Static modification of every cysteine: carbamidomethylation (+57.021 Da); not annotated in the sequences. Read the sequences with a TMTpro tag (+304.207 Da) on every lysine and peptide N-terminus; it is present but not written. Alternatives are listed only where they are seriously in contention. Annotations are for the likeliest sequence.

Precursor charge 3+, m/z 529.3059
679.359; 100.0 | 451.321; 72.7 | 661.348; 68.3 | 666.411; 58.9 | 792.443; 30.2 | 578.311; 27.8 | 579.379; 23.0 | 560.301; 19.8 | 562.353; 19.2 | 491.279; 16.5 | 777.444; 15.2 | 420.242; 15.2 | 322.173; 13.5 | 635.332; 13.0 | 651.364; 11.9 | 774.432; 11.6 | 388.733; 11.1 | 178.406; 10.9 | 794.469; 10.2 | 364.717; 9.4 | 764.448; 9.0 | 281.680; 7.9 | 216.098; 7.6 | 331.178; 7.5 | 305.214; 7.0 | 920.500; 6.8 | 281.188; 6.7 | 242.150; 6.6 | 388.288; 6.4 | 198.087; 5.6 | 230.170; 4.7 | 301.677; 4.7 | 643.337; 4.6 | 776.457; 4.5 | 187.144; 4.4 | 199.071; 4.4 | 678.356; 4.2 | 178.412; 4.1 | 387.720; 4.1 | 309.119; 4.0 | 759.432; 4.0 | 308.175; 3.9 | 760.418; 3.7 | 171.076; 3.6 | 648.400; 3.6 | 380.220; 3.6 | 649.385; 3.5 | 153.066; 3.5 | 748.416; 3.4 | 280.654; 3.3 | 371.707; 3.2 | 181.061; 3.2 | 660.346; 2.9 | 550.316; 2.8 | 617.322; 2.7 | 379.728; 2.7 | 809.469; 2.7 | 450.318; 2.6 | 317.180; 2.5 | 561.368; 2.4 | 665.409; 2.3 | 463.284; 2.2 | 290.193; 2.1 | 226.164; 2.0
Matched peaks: 451.321 is y1; 226.164 is y1^2; 579.379 is y2; 290.193 is y2^2; 666.411 is y3; 794.469 is y4; 420.242 is b1; 491.279 is b2; 578.311 is b3; 679.359 is b4; 792.443 is b5; 920.500 is b6; 561.368 is y2-H2O; 562.353 is y2-NH3; 281.680 is y2-NH3^2; 648.400 is y3-H2O; 649.385 is y3-NH3; 776.457 is y4-H2O; 777.444 is y4-NH3; 388.733 is y4-H2O^2; 560.301 is b3-H2O; 661.348 is b4-H2O; 774.432 is b5-H2O; 463.284 is a2; 550.316 is a3; 651.364 is a4; 764.448 is a5; 198.087 is internal-QS-H2O; 216.098 is internal-QS; 242.150 is internal-LQ; 305.214 is tag ion
Plausible peptides:
* DASTLQSQK: secure
Mods: only the fixed ones | Chemical formula: C55[13C]14H118N14[15N]4O23 | Theoretical neutral mass: 1584.8968 Da | Precursor mass error: -0.6 ppm | Matched intensity: 78% | Backbone bonds with an ion: 8 of 8 | Protein: High mobility group nucleosome-binding domain-containing protein 4 (HMGN4, O00479) | Protein positions: 74-82 | Observed mass: 1584.896 Da

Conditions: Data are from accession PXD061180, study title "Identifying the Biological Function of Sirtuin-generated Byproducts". Material from Homo sapiens was analysed. The sample: strain: HCT116; material: cell lysate; extract: soluble fraction after 48-58 °C heat gradient; multiplexed treatments: water control, O-acetyl-ADP-ribose, ADP-ribose, nicotinamide, NAD, AMP (1 mM each). The protease here was trypsin. Instrument used: Orbitrap Fusion Lumos. Fragmentation used: HCD.